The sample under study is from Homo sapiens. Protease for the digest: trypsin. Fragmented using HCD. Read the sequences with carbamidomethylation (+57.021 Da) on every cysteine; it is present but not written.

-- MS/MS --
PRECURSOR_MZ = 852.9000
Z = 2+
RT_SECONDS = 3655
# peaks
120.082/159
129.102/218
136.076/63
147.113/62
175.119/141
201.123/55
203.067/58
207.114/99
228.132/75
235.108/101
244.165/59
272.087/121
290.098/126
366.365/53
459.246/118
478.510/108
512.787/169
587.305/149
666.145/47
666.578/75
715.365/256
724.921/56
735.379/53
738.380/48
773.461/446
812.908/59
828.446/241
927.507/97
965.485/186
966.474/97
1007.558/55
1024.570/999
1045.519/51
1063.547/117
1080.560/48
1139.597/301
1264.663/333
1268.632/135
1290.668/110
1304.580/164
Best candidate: SDSFEN(+0.98)PVLQQHFR, probability 90%
Modifications: deamidation on N6 | Formula: C75H109N21O25 | Precursor error: -2.9 ppm | Backbone bonds with an ion: 10 of 13 | Protein: X-ray repair cross-complementing protein 6 (XRCC6, P12956) | Location: 475-488 | Species: Homo sapiens | Observed mass: 1703.785 Da
Peak labels: F immonium at 120.08, y1 at 175.12, b2 at 203.07, internal SF-CO at 207.11, internal SF at 235.11, b3-H2O at 272.09, b3 at 290.10, y3 at 459.25, y8 2+ at 512.79, y4 at 587.31, y5 at 715.37, y6 at 828.45, y8 at 1024.57, y9 at 1139.60, y10 at 1268.63